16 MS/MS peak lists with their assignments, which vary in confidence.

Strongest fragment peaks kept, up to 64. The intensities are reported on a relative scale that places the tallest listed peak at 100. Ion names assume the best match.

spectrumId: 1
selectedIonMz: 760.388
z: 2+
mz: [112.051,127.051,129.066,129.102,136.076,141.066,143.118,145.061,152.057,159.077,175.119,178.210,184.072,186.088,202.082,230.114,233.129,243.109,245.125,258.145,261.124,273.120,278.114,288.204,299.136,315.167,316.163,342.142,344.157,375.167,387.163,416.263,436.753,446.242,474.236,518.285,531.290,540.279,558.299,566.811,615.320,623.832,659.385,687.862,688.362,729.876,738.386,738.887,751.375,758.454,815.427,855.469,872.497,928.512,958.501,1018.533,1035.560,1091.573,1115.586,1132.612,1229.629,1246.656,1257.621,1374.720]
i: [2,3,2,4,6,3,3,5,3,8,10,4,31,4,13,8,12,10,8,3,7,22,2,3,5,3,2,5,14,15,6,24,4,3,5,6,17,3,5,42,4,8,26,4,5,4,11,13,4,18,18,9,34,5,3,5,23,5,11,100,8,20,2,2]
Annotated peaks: y1 +R (175.119); y2 +L (288.204); y3 +Q (416.263); y4 +D (531.290); y5 +K (659.385); y6 +V (758.454); y7 +N (872.497); y7(2+) (436.753); y8 +Y (1035.560); y8(2+) (518.285); y9 +P (1132.612); y9(2+) (566.811); y10 +N (1246.656); y10(2+) (623.832); y12 +GA (1374.720); y12(2+) (687.862); y7-NH3 (855.469); y8-NH3 (1018.533); y9-NH3 (1115.586); y9-NH3(2+) (558.299); y10-NH3 (1229.629); y10-NH3(2+) (615.320); internal-GA (129.066); internal-AN (186.088); internal-PY-CO (233.129); internal-GAN (243.109); internal-PY (261.124); internal-YN (278.114); internal-NPY (375.167); internal-PYNV (474.236); imm Y (136.076); y12(2+) iso1 (688.362)
Likeliest peptide: [+42.0106]-TGANPYNVKDQLR as its M+2 isotope, 0.90
Elemental formula: C65H104N20O22 | Calculated monoisotopic mass: 1516.7634 Da | Bonds covered: 11 of 12 | Order not shown by the fragments: G2-A3

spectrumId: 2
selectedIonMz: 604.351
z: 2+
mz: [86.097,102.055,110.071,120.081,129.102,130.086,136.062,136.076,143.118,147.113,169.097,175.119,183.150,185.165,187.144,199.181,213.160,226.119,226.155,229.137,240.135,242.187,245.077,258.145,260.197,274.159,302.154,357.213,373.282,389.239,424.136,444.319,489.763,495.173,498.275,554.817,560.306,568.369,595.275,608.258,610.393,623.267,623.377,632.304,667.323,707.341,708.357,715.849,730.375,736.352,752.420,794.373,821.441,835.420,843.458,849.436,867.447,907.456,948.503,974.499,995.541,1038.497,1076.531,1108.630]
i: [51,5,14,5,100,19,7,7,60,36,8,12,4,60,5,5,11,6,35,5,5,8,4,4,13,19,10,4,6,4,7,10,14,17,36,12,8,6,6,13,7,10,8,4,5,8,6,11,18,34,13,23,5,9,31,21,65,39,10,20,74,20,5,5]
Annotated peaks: none
Likeliest peptide: unassigned

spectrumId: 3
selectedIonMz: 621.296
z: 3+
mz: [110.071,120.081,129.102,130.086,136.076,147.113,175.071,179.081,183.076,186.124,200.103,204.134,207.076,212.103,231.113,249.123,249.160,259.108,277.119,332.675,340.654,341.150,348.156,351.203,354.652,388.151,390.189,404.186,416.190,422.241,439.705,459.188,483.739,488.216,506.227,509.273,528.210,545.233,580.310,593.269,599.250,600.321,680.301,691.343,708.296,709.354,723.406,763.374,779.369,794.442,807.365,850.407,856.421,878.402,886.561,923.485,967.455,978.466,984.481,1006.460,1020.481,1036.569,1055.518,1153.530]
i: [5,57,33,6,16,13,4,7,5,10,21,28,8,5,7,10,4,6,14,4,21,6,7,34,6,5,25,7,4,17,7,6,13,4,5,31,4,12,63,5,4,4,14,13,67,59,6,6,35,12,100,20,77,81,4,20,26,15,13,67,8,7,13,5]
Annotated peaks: none
Likeliest peptide: no confident match

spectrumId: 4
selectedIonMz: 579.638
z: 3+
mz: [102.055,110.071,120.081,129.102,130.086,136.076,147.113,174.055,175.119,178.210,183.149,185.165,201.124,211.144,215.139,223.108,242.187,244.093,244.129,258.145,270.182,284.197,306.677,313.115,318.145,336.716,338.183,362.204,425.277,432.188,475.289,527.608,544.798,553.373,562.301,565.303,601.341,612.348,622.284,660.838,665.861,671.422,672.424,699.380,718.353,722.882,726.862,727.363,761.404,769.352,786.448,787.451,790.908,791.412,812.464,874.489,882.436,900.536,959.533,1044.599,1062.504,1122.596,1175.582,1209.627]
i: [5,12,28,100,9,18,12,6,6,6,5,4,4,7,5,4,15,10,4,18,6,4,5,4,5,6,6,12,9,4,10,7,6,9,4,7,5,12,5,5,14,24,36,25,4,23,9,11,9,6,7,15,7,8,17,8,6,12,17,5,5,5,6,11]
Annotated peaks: y1 +K (147.113); y3 +SQ (362.204); y4 +L (475.289); y5 +H (612.348); y5(2+) (306.677); y6 +S (699.380); y7 +L (812.464); y8 +F (959.533); y9 +Y (1122.596); y10 +S (1209.627); y12(2+) +DQ (726.862); y13(2+) +K (790.908); y13(3+) (527.608); b2 +[+42.0106]-IK (284.197); y1-H2O (129.102); y1-NH3 (130.086); y2-NH3 (258.145); y11-NH3(2+) (660.838); y12-NH3(2+) (718.353); internal-LSH (338.183); imm H (110.071); imm F (120.081); imm Y (136.076); y12(2+) iso1 (727.363); y13(2+) iso1 (791.412)
Likeliest peptide: [+42.0106]-IKDQSYFLSHLSQK as its M+1 isotope, 0.98
Elemental formula: C79H122N20O24 | Calculated monoisotopic mass: 1734.8941 Da | Bonds covered: 11 of 13 | Order not shown by the fragments: D3-Q4, S12-Q13

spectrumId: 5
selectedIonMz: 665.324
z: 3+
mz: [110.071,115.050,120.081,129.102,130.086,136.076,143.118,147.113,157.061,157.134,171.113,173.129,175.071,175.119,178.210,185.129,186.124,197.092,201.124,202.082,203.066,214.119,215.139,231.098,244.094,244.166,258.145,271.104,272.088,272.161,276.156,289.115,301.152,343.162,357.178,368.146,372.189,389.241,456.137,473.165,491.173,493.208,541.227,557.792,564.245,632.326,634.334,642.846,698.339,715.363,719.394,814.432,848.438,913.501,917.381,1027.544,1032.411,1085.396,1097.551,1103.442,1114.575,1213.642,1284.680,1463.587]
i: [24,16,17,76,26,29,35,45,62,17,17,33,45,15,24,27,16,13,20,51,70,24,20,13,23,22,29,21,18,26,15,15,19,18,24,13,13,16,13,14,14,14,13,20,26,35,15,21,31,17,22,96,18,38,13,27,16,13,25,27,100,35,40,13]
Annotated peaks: none
Likeliest peptide: no confident match

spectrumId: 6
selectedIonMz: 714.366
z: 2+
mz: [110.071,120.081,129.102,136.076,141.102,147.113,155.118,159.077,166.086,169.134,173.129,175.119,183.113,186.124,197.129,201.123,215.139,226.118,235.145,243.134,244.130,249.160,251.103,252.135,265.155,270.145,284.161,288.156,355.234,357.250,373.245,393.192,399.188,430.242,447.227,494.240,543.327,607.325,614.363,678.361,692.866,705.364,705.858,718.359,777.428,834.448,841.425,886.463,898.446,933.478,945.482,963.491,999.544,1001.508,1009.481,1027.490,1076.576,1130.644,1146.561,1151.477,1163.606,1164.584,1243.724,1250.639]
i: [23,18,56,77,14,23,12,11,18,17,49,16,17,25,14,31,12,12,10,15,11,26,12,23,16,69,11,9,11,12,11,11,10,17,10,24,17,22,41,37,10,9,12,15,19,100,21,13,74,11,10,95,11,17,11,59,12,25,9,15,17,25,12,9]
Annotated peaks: y1 +R (175.119); y3 +AM[+15.9949] (393.192); y4 +T (494.240); y5 +I (607.325); y6 +A (678.361); y7 +Y (841.425); y8 +G (898.446); y9 +E (1027.490); b2 +LS (201.123); b3 +S (288.156); y4-CH4SO (430.242); y5-CH4SO (543.327); y6-CH4SO (614.363); y7-CH4SO (777.428); y8-CH4SO (834.448); y9-CH4SO (963.491); y9-H2O (1009.481); y10-CH4SO (1076.576); y11-CH4SO (1163.606); y12-CH4SO (1250.639); b2-H2O (183.113); b3-H2O (270.145); a2 (173.129); precursor-H2O(2+) (705.364); imm Y (136.076); precursor-H2O(2+) iso1 (705.858)
Likeliest peptide: LSSIEGYAITAM[+15.9949]R, 0.99
Elemental formula: C61H102N16O21S | Calculated monoisotopic mass: 1426.7126 Da | Bonds covered: 10 of 12 | Order not shown by the fragments: L1-S2, A11-M12

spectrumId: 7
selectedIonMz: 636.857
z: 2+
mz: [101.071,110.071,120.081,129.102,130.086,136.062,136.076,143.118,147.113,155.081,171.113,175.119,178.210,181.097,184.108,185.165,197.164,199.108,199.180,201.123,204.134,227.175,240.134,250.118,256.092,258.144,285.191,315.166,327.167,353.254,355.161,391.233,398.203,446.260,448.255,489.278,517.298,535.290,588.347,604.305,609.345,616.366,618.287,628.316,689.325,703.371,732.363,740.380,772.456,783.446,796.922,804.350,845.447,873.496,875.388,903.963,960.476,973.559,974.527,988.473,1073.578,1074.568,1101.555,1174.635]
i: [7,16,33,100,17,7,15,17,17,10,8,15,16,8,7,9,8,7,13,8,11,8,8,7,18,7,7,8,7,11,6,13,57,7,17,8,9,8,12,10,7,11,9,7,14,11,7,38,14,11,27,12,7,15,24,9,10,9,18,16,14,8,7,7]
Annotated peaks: none
Likeliest peptide: no confident match

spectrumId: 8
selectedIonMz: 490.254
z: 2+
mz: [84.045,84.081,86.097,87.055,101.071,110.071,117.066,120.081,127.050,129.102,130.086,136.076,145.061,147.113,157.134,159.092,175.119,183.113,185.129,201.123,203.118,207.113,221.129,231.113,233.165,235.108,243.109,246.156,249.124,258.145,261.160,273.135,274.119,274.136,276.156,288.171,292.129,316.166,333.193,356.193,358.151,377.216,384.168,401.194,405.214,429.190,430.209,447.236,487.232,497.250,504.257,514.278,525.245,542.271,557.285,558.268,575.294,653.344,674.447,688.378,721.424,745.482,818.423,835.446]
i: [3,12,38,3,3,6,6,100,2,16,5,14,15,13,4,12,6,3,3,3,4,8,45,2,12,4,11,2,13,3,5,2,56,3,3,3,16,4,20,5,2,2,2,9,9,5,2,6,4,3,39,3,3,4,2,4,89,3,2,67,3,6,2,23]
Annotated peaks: y1 +K (147.113); y2 +W (333.193); y3 +N (447.236); y4 +G (504.257); y5 +A (575.294); y6 +L (688.378); y7 +F (835.446); y1-H2O (129.102); y1-NH3 (130.086); y2-NH3 (316.166); y3-NH3 (430.209); y4-NH3 (487.232); y5-NH3 (558.268); y7-NH3 (818.423); internal-LA-CO (157.134); internal-LA (185.129); internal-FL-CO (233.165); internal-AGN (243.109); internal-FL (261.160); internal-LAGN (356.193); internal-GNW (358.151); internal-AGNW (429.190); imm K-NH3 (84.081); imm L/I (86.097); imm N (87.055); imm F (120.081); imm W (159.092)
Likeliest peptide: [+42.0106]-TFLAGNWK as its M+1 isotope, 0.90
Elemental formula: C47H67N11O12 | Calculated monoisotopic mass: 977.4971 Da | Bonds covered: 7 of 7 | Order not shown by the fragments: none

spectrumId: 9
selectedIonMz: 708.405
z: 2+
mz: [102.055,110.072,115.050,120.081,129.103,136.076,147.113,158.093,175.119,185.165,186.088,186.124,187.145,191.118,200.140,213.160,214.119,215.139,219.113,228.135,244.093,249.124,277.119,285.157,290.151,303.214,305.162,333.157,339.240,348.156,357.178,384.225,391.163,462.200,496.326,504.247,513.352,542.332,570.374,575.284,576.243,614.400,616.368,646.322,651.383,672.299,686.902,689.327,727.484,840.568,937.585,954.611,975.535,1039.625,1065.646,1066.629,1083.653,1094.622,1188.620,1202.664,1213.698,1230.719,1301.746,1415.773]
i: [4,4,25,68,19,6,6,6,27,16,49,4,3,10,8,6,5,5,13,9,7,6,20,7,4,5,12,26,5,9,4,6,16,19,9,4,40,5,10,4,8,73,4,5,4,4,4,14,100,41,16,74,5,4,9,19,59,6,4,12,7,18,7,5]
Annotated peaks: y1 +R (175.119); y2 +K (303.214); y4 +PL (513.352); y5 +T (614.400); y6 +I (727.484); y7 +L (840.568); y8 +N (954.611); y9 +E (1083.653); y9(2+) (542.332); y10 +F (1230.719); y11(2+) +A (651.383); y1-NH3 (158.093); y4-NH3 (496.326); y8-NH3 (937.585); y9-H2O (1065.646); y9-NH3 (1066.629); y10-NH3 (1213.698); internal-IT-CO (187.145); internal-AF-CO (191.118); internal-NL-CO (200.140); internal-IT (215.139); internal-AF (219.113); internal-NL (228.135); internal-EN (244.093); internal-FE-CO (249.124); internal-FE (277.119); internal-PLK (339.240); internal-AFE (348.156); internal-ENL (357.178); internal-FEN (391.163); internal-AFEN (462.200); internal-FENL (504.247); imm E (102.055); imm F (120.081)
Likeliest peptide: [+42.0106]-AAFENLITPLKR as its M+1 isotope, 0.90
Elemental formula: C65H107N17O18 | Calculated monoisotopic mass: 1413.7980 Da | Bonds covered: 10 of 11 | Order not shown by the fragments: P9-L10

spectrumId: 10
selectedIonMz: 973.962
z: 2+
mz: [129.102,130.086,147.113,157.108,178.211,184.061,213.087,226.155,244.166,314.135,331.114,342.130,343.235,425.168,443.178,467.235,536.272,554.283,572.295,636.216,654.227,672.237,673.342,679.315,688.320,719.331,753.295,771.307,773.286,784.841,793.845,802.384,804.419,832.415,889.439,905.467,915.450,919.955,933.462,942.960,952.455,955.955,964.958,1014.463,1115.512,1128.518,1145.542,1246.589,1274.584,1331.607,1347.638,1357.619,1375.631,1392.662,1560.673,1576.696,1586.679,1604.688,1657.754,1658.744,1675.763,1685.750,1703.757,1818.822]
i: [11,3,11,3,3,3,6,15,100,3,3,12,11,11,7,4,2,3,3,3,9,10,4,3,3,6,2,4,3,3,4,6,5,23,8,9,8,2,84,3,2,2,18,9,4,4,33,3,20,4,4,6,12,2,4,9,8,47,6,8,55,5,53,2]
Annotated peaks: none
Likeliest peptide: not identified

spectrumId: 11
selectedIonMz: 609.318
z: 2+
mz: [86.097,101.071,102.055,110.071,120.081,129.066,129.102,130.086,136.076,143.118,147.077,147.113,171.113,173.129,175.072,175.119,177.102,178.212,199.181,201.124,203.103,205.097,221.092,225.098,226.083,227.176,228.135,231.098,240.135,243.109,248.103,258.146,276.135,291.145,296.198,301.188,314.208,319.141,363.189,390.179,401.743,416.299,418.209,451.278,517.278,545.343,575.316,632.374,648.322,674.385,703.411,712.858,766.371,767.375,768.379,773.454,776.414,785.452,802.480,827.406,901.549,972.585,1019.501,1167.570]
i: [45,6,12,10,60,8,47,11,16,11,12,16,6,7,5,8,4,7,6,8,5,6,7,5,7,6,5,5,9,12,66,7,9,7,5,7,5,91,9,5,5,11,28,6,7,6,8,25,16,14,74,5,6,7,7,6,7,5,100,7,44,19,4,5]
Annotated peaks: y1 +K (147.113); y3 +IR (416.299); y4 +E (545.343); y5 +E (674.385); y6 +K (802.480); y6(2+) (401.743); y1-H2O (129.102); y1-NH3 (130.086); y6-NH3 (785.452); imm L/I (86.097); imm E (102.055); imm F (120.081)
Likeliest peptide: [+42.0106]-E[-18.0106]FDKEEIRK, 0.90
Elemental formula: C54H84N14O18 | Calculated monoisotopic mass: 1216.6088 Da | Bonds covered: 5 of 8 | Order not shown by the fragments: E1-D3, I7-R8

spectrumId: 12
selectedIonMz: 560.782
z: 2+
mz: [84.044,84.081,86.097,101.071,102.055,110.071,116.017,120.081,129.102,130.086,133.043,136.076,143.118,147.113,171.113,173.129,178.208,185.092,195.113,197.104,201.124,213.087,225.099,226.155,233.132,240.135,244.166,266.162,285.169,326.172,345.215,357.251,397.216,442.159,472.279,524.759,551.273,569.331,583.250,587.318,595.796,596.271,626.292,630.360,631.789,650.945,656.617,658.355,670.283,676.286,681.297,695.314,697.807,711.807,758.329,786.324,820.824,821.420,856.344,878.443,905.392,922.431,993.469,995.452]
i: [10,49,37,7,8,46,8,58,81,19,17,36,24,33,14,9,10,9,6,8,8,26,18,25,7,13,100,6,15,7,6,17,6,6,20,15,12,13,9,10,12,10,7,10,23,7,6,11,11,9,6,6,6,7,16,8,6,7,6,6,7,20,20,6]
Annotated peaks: y1 +K (147.113); y2 +P (244.166); y3 +L (357.251); y4 +D (472.279); y1-H2O (129.102); y1-NH3 (130.086); y2-H2O (226.155); a2 (201.124); internal-DLP (326.172); imm K-NH3 (84.081); imm L/I (86.097); imm F (120.081)
Likeliest peptide: N[+0.9840]IN[+0.9840]FASDLPK, 0.98
Elemental formula: C50H77N11O18 | Calculated monoisotopic mass: 1119.5448 Da | Bonds covered: 4 of 9 | Order not shown by the fragments: N1-S6

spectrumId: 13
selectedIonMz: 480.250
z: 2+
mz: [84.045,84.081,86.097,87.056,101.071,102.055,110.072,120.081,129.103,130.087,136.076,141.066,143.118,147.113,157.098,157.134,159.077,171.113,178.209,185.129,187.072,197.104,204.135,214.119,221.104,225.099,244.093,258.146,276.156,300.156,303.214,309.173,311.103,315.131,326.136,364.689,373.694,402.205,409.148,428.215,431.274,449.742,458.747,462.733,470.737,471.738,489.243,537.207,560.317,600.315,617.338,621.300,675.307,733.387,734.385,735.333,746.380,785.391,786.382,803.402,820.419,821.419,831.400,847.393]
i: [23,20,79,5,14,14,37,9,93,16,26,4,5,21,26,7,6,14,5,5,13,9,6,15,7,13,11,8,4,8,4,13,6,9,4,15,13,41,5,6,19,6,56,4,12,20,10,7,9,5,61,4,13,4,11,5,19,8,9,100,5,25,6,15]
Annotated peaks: y1 +K (147.113); y2 +R (303.214); y3 +Q (431.274); y4 +E (560.317); y5 +G (617.338); y5(2+) (309.173); y6 +E (746.380); y6(2+) (373.694); y7 +G (803.402); y7(2+) (402.205); y1-H2O (129.103); y1-NH3 (130.087); y5-NH3 (600.315); y6-H2O(2+) (364.689); y7-H2O (785.391); y7-NH3 (786.382); a2 (185.129); internal-GE-CO (159.077); internal-GE (187.072); internal-GEG (244.093); internal-GEQ (315.131); imm E-H2O (84.045); imm K-NH3 (84.081); imm L/I (86.097); imm Q (101.071); imm E (102.055)
Likeliest peptide: [+42.0106]-LGEGEQRK as its M+1 isotope, 0.90
Elemental formula: C39H67N13O15 | Calculated monoisotopic mass: 957.4880 Da | Bonds covered: 7 of 7 | Order not shown by the fragments: none

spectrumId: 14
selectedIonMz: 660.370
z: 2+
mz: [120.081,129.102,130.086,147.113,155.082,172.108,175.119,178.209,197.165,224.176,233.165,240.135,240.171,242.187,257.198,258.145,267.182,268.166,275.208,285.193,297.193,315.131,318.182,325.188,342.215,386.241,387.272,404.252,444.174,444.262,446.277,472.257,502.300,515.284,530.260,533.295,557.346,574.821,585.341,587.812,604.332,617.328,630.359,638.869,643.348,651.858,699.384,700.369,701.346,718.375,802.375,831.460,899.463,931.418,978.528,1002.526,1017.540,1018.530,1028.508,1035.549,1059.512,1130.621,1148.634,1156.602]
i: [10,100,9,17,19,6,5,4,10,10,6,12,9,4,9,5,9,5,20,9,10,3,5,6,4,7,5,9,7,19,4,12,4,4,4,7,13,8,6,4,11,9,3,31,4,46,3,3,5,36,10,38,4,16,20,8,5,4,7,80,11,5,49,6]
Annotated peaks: none
Likeliest peptide: no confident match

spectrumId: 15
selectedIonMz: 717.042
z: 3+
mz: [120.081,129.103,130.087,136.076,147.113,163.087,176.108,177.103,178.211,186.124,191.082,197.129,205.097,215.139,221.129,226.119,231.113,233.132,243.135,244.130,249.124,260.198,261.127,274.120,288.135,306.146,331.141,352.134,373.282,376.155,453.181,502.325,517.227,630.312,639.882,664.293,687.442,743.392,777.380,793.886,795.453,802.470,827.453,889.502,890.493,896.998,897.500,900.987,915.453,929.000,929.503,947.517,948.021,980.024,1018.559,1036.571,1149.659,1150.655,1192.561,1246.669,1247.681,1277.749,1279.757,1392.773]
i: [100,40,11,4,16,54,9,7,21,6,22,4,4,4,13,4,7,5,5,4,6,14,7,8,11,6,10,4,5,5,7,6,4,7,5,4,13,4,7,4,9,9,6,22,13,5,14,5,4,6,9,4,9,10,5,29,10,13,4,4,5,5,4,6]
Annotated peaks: y1 +K (147.113); y2 +I (260.198); y3 +I (373.282); y4 +E (502.325); y6 +GK (687.442); y7 +D (802.470); y8 +S (889.502); y9 +F (1036.571); y10 +L (1149.659); y11 +K (1277.749); y12 +D (1392.773); y16(2+) (929.000); y1-H2O (129.103); y1-NH3 (130.087); y9-H2O (1018.559); y16-CH4SO(2+) (896.998); internal-TGF-H2O (288.135); internal-TGF (306.146); internal-GFM[+15.9949] (352.134); internal-M[+15.9949]LD (376.155); internal-TGFM[+15.9949] (453.181); imm F (120.081); y8 iso1 (890.493); y16-CH4SO(2+) iso1 (897.500); y16(2+) iso1 (929.503); y10 iso1 (1150.655)
Likeliest peptide: [+42.0106]-FTGFM[+15.9949]LDKLFSDGKEIIK as its M+2 isotope, 0.99
Elemental formula: C100H155N21O29S | Calculated monoisotopic mass: 2146.1020 Da | Bonds covered: 12 of 17 | Order not shown by the fragments: F1-T2, G3-L6, G13-K14

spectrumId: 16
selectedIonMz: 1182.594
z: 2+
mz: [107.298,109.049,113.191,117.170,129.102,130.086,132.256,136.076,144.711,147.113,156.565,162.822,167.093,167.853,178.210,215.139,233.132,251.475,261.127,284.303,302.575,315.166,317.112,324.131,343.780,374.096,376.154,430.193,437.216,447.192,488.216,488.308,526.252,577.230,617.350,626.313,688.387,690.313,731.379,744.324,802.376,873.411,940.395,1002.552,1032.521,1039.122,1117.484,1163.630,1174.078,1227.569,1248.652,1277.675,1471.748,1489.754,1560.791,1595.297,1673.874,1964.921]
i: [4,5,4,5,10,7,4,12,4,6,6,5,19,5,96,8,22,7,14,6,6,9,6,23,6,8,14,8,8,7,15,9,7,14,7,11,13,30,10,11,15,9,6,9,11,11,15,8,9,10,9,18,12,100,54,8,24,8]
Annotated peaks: y1 +K (147.113); y4 +DIL (488.308); y5 +E (617.350); y6 +A (688.387); y9 +SNI (1002.552); y11 +FQ (1277.675); y13 +PD (1489.754); y14 +A (1560.791); y15 +L (1673.874); b2 +M[+15.9949]I (261.127); b3 +D (376.154); b5 +SN (577.230); b6 +L (690.313); y1-H2O (129.102); y1-NH3 (130.086); y13-H2O (1471.748); b6-CH4SO (626.313); a2 (233.132); internal-SNL (315.166); internal-DSN (317.112); internal-IDSN (430.193); internal-PDFQ (488.216)
Likeliest peptide: M[+15.9949]IDSNLLAPDFQSNIAEDILK as its M+1 isotope, 0.99
Elemental formula: C103H167N25O36S | Calculated monoisotopic mass: 2362.1726 Da | Bonds covered: 12 of 20 | Order not shown by the fragments: M1-I2, S4-N5, P9-D10, F11-Q12, S13-I15, D18-L20

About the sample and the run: The sample was prepared from Borreliella burgdorferi.